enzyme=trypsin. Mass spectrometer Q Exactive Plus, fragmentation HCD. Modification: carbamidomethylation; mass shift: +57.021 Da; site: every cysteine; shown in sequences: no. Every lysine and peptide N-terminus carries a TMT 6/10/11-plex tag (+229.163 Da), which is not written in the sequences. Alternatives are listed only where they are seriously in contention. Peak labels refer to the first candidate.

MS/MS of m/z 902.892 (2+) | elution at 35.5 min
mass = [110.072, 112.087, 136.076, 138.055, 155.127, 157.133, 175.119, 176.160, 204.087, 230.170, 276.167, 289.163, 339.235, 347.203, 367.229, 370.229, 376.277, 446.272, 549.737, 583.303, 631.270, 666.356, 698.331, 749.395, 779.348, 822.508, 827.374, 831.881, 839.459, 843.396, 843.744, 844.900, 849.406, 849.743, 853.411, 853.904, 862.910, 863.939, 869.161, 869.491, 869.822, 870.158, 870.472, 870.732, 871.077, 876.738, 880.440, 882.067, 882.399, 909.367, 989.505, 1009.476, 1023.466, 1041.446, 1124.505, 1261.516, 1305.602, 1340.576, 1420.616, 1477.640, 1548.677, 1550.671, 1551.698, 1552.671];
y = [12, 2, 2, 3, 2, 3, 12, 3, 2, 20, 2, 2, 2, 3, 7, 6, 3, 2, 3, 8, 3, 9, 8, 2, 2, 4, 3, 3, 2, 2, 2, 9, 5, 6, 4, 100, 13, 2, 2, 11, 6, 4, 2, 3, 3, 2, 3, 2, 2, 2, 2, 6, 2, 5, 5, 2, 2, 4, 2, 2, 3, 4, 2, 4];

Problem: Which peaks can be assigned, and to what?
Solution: 175.119 y1 +R, 276.167 y2 +T, 347.203 y3 +A, 446.272 y4 +V, 666.356 y6 +GY, 367.229 b1 +H, 583.303 b3 +TD, 698.331 b4 +D, 827.374 b5 +E, 749.395 y7-H3PO4, 880.440 y8-H3PO4, 1009.476 y9-H3PO4, 1124.505 y10-H3PO4, 1340.576 y12-H3PO4, 1041.446 b7-H3PO4, 549.737 b8-H3PO4 2+, 631.270 b9-H3PO4 2+, 339.235 a1, 853.904 parent-H3PO4 2+, 110.072 imm. H, 112.087 imm. R-NH3, 136.076 imm. Y, 230.170 whole tag

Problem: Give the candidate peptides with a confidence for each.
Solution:
1. HTDDEMT(+79.97)GYVATR (99%)

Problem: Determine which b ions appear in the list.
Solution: b1, b3, b4 and b5.

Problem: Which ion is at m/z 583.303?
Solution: Ion: b3. m/z: 583.303. Corresponds to the first 3 residues (HTD), charge 1+.

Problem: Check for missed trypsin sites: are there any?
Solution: No missed cleavages.